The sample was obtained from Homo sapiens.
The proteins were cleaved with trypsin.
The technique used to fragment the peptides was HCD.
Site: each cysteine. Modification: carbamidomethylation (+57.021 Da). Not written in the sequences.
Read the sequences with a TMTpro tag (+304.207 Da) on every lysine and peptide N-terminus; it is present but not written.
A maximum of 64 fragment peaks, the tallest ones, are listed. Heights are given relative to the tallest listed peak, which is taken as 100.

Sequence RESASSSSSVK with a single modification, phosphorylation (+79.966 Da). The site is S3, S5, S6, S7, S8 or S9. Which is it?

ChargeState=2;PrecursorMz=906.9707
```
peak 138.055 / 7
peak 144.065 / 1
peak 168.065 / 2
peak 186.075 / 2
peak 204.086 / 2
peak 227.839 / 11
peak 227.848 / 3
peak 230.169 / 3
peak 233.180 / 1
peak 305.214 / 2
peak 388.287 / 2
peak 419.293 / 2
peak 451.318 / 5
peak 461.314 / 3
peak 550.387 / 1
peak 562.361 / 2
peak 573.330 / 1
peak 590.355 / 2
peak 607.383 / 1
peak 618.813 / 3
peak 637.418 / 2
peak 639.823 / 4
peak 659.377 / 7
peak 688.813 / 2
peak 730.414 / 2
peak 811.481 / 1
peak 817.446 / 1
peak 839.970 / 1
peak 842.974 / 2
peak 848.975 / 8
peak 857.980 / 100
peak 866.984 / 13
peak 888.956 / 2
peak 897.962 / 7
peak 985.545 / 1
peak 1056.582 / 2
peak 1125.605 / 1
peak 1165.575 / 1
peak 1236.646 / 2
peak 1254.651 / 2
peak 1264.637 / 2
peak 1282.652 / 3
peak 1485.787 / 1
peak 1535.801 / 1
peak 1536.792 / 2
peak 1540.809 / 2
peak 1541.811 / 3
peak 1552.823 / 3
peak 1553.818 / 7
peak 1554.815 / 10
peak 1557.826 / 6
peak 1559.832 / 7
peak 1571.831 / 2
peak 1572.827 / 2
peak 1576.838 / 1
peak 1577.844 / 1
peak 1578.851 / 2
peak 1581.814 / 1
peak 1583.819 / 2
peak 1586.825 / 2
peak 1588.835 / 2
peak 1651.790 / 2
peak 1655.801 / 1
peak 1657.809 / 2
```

The modification must be on S3, not on S5, to fit y7 at 985.545 and y8 at 1056.582. The fragment evidence, y7 at 985.545 and y8 at 1056.582, agrees with S3 but not with S6. It is S3, and not S7, that fits y5 at 811.481, y7 at 985.545 and y8 at 1056.582. Site = S3; peptide = RES(+79.97)ASSSSSVK.

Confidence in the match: 99%
Peak identities: intact tag at 305.21 | y1 at 451.32 | b1 at 461.31 | y2 at 550.39 | a2 at 562.36 | b2-NH3 at 573.33 | b2 at 590.36 | y3 at 637.42 | b3-H3PO4 at 659.38 | b4-H3PO4 at 730.41 | y5 at 811.48 | b5-H3PO4 at 817.45 | precursor-H3PO4^2+ at 857.98 | precursor-H2O^2+ at 897.96 | y7 at 985.55 | y8 at 1056.58 | y9-H3PO4 at 1125.61 | b9-H3PO4 at 1165.58 | y10-H3PO4 at 1254.65 | b10-H3PO4 at 1264.64